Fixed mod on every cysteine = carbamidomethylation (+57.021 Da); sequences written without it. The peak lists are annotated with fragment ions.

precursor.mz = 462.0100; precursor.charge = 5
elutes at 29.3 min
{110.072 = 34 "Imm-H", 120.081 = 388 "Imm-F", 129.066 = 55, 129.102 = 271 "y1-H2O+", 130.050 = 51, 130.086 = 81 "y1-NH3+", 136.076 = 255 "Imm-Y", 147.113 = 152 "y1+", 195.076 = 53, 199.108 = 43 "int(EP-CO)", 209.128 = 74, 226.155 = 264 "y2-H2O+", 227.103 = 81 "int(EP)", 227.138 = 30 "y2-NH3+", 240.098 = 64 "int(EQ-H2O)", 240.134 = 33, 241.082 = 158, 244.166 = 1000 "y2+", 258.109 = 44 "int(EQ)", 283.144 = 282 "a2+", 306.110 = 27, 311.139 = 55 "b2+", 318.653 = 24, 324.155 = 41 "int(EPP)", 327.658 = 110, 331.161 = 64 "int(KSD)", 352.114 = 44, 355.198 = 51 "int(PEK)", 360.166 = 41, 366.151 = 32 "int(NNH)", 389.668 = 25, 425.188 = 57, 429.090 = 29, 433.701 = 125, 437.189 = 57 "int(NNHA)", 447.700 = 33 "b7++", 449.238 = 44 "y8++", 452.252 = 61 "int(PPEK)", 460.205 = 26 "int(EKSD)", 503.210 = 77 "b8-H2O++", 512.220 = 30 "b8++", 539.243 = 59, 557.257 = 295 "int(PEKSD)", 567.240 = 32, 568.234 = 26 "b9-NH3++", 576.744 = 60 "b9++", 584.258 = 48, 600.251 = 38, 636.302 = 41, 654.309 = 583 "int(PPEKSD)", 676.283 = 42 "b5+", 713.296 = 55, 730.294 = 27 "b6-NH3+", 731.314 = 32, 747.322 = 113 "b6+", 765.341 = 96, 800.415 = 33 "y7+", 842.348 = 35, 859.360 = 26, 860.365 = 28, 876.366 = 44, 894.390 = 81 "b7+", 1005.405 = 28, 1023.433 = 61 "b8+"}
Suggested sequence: FYNNHAFEEQEPPEKSDPK
Estimated probability: 90%
Chemical formula: C103H144N26O35 | Calculated mass: 2305.0287 Da | Precursor error: -6.5 ppm | Explained intensity: 77% | Cleavages seen: 10 of 18 | Organism: Homo sapiens | Measured neutral mass: 2305.014 Da

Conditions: Sample from Homo sapiens. Proteins were cut into peptides with trypsin. Fragmentation | HCD.